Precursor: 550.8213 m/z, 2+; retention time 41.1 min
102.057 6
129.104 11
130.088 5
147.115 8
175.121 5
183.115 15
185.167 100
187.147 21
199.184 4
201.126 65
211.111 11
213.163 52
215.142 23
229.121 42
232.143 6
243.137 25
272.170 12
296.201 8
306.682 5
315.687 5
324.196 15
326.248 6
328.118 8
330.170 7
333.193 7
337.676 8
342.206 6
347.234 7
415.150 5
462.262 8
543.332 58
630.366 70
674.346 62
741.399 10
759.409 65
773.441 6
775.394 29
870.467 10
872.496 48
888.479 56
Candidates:
- VILTPDDSIK, probability 99%
Precursor error: +14.1 ppm | Explained intensity: 41% | Cleavages seen: 6 of 9 | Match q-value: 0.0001
Marked peaks: 129.104 [y1-18] | 130.088 [y1-17] | 147.115 [y1] | 185.167 [a2] | 213.163 [b2] | 326.248 [b3] | 328.118 [int PDD] | 337.676 [y6^2+] | 347.234 [y3] | 415.150 [int PDDS] | 462.262 [y4] | 674.346 [y6] | 775.394 [y7] | 870.467 [y8-18] | 888.479 [y8]
Likely also present: EVIESPLTGR/2 at m/z 550.81, with 175.121 [y1] | 229.121 [b2] | 232.143 [y2] | 333.193 [y3] | 342.206 [b3] | 543.332 [y5] | 630.366 [y6] | 759.409 [y7] | 872.496 [y8]

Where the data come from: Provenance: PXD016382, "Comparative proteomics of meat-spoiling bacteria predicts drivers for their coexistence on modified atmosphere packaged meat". Sample details: material: bacterial cells; medium: meat simulation medium; time: exponential growth phase. Proteolysis was carried out with trypsin. The measurements used Q Exactive HF-X as the mass spectrometer and HCD for fragmentation.